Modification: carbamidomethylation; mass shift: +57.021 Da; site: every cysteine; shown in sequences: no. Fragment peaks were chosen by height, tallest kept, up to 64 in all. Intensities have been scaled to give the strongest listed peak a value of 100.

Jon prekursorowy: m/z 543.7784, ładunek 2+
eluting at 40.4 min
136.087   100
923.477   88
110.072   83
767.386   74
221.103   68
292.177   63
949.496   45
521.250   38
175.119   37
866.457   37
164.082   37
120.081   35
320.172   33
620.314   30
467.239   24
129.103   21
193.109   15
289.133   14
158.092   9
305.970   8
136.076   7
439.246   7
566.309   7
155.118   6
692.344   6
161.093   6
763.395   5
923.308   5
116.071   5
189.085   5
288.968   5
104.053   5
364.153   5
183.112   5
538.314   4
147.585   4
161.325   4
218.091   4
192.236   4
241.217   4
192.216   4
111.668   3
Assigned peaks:
175.119	y1
521.250	y5
620.314	y6
767.386	y7
866.457	y8
923.477	y9
164.082	b1
221.103	b2
320.172	b3
467.239	b4
566.309	b5
158.092	y1-NH3
289.133	y2-NH3
763.395	b8-H2O
136.087	a1
193.109	a2
292.177	a3
439.246	a4
538.314	a5
104.053	immonium M
110.072	immonium H
120.081	immonium F
Best candidate: (+26)-HGVFVGSAMR
Conf.: 90%
Precursor mass error: -1.6 ppm
Bonds covered: 6 of 9
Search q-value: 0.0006
Protein match: Phosphoenolpyruvate carboxykinase [GTP], mitochondrial (PCK2, Q16822)
Residues: 470-479
Taxon: Homo sapiens
Precursor neutral mass: 1085.542 Da
Order not shown by the fragments: G6-M9

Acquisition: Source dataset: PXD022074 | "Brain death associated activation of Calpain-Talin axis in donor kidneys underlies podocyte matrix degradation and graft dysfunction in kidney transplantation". Sample organism: Homo sapiens. Sample details: run type: fraction series; material: kidney cortex biopsy, pooled; fraction: gel slice 11. Proteolytic enzyme: trypsin. Measured on Q Exactive HF.